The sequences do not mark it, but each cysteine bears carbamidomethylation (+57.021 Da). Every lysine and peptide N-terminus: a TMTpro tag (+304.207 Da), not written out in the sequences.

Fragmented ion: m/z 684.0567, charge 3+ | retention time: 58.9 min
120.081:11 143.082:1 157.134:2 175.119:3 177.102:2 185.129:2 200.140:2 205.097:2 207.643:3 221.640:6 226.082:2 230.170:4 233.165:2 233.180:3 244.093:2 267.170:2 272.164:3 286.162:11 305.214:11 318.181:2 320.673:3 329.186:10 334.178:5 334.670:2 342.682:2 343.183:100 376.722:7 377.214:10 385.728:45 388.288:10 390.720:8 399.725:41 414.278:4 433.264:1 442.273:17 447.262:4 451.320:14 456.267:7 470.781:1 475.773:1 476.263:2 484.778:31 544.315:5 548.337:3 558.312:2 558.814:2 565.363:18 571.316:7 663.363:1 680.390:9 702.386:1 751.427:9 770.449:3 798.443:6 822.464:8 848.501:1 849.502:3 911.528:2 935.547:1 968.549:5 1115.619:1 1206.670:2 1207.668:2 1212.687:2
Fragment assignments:
  451.32 y(1) +K
  565.36 y(2) +N
  680.39 y(3) +D
  751.43 y(4) +A
  822.46 y(5) +A
  935.55 y(6) +I
  442.27 b(1) +H
  221.64 b(1)^2
  571.32 b(2) +E
  286.16 b(2)^2
  343.18 b(3)^2 +N
  798.44 b(4) +I
  399.73 b(4)^2
  911.53 b(5) +L
  456.27 b(5)^2
  968.55 b(6) +G
  484.78 b(6)^2
  1115.62 b(7) +F
  558.31 b(7)^2
  548.34 y(2)-NH3
  663.36 y(3)-NH3
  334.18 b(3)-H2O^2
  334.67 b(3)-NH3^2
  390.72 b(4)-H2O^2
  447.26 b(5)-H2O^2
  475.77 b(6)-H2O^2
  476.26 b(6)-NH3^2
  414.28 a(1)
  770.45 a(4)
  143.08 int(AA)
  157.13 int(IA-CO)
  177.10 int(GF-CO)
  185.13 int(IA)
  205.10 int(GF)
  226.08 int(EN-H2O)
  244.09 int(EN)
  318.18 int(LGF)
  120.08 F immonium
  305.21 tag ion
  558.81 b(7)^2 13C
Leading candidate: HENILGFIAADNK
How sure: very high
Next best: none close
Share of listed intensity explained: 74%
Bonds covered: 12 of 12
Neutral mass: 2049.148 Da

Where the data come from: Origin (species): Rattus norvegicus. Sample conditions: material: whole brain. Digestion enzyme: trypsin. MS instrument: Orbitrap Fusion | fragmentation: HCD.